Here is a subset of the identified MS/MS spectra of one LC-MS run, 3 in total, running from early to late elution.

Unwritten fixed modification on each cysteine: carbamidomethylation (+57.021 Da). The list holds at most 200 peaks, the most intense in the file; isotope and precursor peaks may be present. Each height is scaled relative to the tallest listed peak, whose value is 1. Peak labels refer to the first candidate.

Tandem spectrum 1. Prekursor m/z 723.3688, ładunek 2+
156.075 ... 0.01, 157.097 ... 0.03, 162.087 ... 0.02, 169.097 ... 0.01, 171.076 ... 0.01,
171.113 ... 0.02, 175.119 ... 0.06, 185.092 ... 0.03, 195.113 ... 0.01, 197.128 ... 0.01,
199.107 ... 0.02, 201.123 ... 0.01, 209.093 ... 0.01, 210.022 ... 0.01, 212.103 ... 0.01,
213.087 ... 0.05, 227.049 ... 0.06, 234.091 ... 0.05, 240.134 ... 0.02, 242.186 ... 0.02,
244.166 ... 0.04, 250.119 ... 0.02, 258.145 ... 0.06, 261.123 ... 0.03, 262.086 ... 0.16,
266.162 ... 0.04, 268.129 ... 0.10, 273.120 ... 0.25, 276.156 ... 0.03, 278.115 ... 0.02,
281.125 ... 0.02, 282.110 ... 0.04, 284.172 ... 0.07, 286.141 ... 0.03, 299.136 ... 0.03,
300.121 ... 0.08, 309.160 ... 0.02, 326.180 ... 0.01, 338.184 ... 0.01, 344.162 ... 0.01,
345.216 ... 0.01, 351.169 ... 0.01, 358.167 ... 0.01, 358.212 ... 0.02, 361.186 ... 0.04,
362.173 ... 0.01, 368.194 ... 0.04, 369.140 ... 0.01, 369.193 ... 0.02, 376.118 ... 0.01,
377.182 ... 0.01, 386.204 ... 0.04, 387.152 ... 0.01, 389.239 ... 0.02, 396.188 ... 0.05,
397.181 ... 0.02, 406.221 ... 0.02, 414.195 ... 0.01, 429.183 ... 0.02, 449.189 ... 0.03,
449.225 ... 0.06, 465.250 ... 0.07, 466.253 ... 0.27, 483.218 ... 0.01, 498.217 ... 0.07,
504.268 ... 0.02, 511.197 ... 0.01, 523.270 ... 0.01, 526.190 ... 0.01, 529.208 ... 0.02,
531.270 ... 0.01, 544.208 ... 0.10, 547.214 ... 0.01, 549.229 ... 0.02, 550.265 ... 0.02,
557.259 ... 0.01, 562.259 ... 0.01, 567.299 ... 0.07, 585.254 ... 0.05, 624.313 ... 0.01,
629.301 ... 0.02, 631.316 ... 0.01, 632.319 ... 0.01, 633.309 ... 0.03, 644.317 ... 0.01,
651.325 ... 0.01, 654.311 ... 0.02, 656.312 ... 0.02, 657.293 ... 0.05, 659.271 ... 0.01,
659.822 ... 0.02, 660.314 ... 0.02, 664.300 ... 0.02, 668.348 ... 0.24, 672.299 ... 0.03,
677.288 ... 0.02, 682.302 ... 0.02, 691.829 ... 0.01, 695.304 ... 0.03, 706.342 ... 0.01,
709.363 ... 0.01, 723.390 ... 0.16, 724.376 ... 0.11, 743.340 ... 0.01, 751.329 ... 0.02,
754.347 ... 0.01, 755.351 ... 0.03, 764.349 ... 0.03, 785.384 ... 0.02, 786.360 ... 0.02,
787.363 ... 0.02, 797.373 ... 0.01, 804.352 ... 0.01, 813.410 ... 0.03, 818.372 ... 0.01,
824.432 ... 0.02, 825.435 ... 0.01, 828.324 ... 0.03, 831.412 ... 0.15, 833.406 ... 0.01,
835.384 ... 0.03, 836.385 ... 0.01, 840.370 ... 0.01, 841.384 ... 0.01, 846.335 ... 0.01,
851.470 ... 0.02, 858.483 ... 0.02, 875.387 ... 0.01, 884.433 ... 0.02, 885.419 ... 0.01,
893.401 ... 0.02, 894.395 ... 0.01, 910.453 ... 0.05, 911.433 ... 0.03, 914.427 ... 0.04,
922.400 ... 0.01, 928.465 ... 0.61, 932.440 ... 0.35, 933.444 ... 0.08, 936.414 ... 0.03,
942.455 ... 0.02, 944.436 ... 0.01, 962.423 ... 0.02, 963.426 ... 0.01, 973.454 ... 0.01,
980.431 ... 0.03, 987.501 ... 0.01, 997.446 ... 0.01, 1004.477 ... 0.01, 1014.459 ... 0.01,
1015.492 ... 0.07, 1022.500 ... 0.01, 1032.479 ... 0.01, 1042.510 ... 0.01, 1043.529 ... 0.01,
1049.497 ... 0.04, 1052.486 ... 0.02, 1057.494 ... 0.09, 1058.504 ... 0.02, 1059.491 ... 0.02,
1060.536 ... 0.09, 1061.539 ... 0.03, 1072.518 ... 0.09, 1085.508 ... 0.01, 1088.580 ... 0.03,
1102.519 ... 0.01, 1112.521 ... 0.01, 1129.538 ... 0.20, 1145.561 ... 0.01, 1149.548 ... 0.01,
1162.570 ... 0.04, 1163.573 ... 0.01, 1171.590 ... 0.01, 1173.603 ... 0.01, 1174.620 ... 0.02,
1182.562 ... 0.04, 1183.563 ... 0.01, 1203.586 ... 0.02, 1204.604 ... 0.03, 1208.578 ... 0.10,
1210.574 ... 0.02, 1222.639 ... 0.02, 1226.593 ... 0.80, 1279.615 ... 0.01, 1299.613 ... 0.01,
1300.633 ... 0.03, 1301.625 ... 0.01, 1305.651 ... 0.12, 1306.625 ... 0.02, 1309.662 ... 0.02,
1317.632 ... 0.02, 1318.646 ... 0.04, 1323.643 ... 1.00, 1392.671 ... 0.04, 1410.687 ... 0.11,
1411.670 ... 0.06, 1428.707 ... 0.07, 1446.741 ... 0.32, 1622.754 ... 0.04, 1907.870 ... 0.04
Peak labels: y2 +EK 276.156; y3 +I 389.239; y4 +D 504.268; y5 +E 633.309; y6 +M 764.349; y7 +A 835.384; y8 +P 932.440; y9 +K 1060.536; b3 +SGQ 273.120; b4 +I 386.204; b10 1057.494; y2-18 258.145; y8-18 914.427; b4-18 368.194; a4 358.212; b4-18 iso1 369.193; y7 iso1 836.385; y8 iso1 933.444; b10 iso1 1058.504; y9 iso1 1061.539
Peptide call: SGQIKPAMEDIEK
P(correct): 0.90
Calculated monoisotopic mass: 1444.7232 Da | Precursor error: -0.1 ppm
Probable second peptide in the scan: TCPTSPDSPPGGSPYTTPGHR, charge 3, m/z 723.66; its peaks: y1 175.119; b2 262.086; y4 466.253; y5 567.299; y6 668.348; y7 831.412; b8 846.335; y8 928.465; y9 1015.492; y10 1072.518; y11 1129.538; y12 1226.593; y13 1323.643; y16 1622.754

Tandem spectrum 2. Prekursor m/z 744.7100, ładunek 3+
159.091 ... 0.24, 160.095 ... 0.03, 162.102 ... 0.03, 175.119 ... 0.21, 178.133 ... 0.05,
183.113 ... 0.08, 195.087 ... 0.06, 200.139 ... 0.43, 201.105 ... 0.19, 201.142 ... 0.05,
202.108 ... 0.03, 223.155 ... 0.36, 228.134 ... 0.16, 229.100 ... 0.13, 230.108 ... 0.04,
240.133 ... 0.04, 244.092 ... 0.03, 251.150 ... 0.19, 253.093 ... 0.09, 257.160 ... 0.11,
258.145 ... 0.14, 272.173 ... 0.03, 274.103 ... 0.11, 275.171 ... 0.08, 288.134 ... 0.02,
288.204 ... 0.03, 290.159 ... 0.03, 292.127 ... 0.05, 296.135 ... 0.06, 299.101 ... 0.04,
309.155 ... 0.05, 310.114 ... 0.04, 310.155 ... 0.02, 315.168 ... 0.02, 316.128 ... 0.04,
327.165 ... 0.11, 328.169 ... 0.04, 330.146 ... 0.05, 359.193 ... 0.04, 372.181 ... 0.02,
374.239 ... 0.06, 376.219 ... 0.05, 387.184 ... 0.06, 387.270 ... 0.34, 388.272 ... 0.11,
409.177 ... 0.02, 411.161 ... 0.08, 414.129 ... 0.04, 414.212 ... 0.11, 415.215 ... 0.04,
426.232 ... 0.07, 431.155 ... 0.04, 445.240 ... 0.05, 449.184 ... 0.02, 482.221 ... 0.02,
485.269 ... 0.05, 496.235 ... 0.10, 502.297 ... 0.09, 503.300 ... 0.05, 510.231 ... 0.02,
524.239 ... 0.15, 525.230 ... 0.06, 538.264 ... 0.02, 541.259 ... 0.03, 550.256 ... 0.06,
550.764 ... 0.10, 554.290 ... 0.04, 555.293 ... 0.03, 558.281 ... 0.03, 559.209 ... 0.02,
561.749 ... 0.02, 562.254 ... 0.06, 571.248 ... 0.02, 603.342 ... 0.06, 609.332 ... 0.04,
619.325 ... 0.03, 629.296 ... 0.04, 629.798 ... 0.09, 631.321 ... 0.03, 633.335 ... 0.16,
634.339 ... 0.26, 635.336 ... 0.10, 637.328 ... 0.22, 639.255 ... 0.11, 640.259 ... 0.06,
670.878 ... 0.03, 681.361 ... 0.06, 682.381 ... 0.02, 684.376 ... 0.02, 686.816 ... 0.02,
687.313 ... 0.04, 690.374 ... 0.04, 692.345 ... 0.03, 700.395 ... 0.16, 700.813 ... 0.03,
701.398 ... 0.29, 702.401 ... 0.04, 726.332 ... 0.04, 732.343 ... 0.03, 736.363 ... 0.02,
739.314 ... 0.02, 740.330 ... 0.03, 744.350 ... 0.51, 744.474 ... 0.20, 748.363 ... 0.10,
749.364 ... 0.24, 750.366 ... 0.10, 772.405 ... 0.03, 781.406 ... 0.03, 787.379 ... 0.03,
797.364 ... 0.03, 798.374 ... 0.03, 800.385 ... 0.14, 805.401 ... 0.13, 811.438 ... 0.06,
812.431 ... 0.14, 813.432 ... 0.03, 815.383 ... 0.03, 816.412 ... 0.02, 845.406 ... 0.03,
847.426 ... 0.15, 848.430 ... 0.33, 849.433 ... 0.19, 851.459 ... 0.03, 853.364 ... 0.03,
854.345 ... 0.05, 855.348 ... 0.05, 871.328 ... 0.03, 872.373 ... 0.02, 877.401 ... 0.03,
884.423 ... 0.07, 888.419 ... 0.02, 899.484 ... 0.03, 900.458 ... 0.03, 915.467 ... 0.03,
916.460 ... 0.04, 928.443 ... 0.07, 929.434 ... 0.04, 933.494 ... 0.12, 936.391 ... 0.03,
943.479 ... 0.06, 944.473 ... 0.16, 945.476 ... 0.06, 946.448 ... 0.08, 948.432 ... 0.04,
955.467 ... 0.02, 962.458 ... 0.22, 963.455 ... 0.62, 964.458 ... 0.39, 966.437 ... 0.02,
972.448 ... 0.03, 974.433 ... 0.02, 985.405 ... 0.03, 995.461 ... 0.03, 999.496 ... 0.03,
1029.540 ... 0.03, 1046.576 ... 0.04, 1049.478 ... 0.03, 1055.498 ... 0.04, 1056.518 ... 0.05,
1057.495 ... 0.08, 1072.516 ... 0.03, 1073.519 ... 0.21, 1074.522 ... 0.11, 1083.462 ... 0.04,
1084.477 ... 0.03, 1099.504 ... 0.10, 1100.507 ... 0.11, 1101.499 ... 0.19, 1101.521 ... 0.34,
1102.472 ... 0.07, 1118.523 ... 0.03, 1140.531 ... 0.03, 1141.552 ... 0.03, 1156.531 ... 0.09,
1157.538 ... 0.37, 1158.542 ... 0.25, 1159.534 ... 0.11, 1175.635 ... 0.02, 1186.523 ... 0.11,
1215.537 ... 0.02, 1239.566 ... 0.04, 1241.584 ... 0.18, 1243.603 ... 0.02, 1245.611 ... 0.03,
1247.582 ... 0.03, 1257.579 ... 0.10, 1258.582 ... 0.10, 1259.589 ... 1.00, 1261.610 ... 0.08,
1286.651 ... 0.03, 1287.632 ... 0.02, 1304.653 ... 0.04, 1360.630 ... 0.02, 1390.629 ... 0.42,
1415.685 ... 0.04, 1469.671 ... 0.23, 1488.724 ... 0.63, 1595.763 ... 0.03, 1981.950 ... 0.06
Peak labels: y2 +QK 275.171; y3 +T 376.219; y5 +NL 603.342; y6 +S 690.374; y7 +D 805.401; y8 +K 933.494; y9 +I 1046.576; y10 +E 1175.635; y11 +E 1304.653; y13 +YQ 1595.763; y17 1981.950; b2 +HI 251.150; b5 +SGE 524.239; b6 +I 637.328; b7 +Y 800.385; b8 +Q 928.443; b9 +E 1057.495; b10 +E 1186.523; b14^2 815.383; y2-18 257.160; y2-17 258.145; y3-17 359.193; y7-18 787.379; y8-18 915.467; y8-17 916.460; y9-17 1029.540; y11-18 1286.651; y11-17 1287.632; y12-17 1415.685; b6-18 619.325; a2 223.155; a6 609.332; a8 900.458; a10 1158.542
Peptide call: HISGEIYQEEIKDSNLTQK
P(correct): 0.99
Calculated monoisotopic mass: 2231.1070 Da | Precursor error: +0.5 ppm
Probable second peptide in the scan: NLWEDQPTQVQK, charge 2, m/z 743.37; its peaks: b2 228.134; y3 374.239; b3 414.212; y4 502.297; y6 700.395; y8 943.479; y9 1072.516

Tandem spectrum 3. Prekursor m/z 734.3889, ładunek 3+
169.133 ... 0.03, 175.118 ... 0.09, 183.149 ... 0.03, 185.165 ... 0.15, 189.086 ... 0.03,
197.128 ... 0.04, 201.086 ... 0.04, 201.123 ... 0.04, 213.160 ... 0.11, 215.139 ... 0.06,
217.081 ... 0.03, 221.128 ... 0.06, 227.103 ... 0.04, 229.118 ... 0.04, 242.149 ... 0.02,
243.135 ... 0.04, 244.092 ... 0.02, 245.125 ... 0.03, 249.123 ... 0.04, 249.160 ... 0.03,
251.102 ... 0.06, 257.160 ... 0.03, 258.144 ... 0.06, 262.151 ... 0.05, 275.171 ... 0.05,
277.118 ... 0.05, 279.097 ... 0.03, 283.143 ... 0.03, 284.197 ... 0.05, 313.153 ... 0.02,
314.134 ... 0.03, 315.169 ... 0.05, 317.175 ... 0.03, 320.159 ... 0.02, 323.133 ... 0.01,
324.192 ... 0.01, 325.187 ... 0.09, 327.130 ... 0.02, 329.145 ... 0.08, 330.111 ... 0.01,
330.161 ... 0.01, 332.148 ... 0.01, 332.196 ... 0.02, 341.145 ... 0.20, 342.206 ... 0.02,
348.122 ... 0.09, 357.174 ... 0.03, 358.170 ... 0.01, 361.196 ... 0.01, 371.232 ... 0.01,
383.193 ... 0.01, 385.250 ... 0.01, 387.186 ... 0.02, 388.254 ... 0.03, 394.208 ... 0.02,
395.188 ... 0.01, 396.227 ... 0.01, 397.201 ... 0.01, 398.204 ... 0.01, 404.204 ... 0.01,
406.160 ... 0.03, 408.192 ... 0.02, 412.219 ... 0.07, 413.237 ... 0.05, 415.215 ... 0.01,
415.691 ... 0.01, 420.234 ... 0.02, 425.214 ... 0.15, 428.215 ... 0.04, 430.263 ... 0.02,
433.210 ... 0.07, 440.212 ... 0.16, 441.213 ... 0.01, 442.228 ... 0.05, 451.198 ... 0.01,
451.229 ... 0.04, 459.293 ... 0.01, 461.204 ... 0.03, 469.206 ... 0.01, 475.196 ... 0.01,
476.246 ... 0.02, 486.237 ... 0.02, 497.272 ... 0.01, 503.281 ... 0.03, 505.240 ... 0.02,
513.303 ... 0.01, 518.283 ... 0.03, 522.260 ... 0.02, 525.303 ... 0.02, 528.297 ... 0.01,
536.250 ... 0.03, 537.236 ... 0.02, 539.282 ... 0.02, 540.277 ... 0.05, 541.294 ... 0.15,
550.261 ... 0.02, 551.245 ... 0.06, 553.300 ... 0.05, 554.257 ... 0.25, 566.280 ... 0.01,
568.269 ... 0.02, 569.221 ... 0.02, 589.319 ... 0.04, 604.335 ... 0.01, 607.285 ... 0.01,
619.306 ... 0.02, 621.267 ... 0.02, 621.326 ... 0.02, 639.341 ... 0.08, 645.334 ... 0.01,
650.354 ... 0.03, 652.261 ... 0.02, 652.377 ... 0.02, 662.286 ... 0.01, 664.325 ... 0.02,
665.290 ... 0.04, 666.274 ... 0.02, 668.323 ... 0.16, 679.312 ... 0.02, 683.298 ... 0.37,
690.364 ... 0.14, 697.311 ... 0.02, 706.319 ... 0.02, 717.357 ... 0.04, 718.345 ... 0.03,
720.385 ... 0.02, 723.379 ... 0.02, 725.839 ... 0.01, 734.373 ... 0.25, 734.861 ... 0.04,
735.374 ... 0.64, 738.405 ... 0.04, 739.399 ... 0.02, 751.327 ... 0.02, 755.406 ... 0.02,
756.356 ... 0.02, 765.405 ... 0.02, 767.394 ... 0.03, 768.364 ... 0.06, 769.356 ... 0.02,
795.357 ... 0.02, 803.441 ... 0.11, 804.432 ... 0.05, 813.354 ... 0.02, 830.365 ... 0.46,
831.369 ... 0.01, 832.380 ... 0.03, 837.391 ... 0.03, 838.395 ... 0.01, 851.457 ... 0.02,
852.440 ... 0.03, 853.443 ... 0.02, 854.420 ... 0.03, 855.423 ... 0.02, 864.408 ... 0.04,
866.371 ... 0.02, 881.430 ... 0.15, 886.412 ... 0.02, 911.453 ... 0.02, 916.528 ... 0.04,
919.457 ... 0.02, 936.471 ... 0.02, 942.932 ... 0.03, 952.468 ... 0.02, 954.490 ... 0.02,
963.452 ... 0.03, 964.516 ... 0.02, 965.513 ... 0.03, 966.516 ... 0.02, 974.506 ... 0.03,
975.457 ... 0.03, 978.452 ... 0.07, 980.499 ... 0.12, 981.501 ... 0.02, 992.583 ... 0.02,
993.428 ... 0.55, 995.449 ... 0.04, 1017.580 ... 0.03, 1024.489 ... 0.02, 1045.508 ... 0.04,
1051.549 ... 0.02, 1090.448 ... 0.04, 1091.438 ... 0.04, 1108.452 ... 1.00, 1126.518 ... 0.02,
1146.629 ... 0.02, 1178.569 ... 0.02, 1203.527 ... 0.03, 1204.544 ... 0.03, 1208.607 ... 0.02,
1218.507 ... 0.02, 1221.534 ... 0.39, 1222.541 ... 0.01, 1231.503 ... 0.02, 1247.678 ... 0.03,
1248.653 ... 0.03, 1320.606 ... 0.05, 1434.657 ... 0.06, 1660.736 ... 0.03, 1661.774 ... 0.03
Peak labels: y4 518.283; y5 +A 589.319; y6 +T 690.364; y7 +I 803.441; y8 +L 916.528; y9 +T 1017.580; y10 +E 1146.629; y11 +T 1247.678; b2 +SE 217.081; b3 +P 314.134; b7 756.356; b9 +VV 954.490; y2-18 258.144; y3-18 387.186; b4-18 395.188; b9-18 936.471; a2 189.086
Peptide call: SEPVQSQVVTETLITALEEK
P(correct): 0.90
Calculated monoisotopic mass: 2200.1475 Da | Precursor error: -1.2 ppm
Probable second peptide in the scan: VIAEQPENVIDYFEEYSR, charge 3, m/z 734.35; its peaks: y1 175.118; b2 213.160; y2 262.151; b3 284.197; b4 413.237; y3 425.214; b5 541.294; y4 554.257; y5 683.298; b7 767.394; y6 830.365; b8 881.430; b9 980.499; y7 993.428; y8 1108.452; b11 1208.607; y9 1221.534; y10 1320.606; y11 1434.657; y13 1660.736

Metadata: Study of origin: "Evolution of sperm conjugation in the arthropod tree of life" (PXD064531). The sample: organism: Cuerna striata; material: spermatostyles (pooled from several males); extract: SDS-PAGE gel slice, in-gel tryptic digest; fraction: gel slice 2. The peptides come from proteins digested with trypsin. What were the spectra measured on? Orbitrap Fusion Lumos.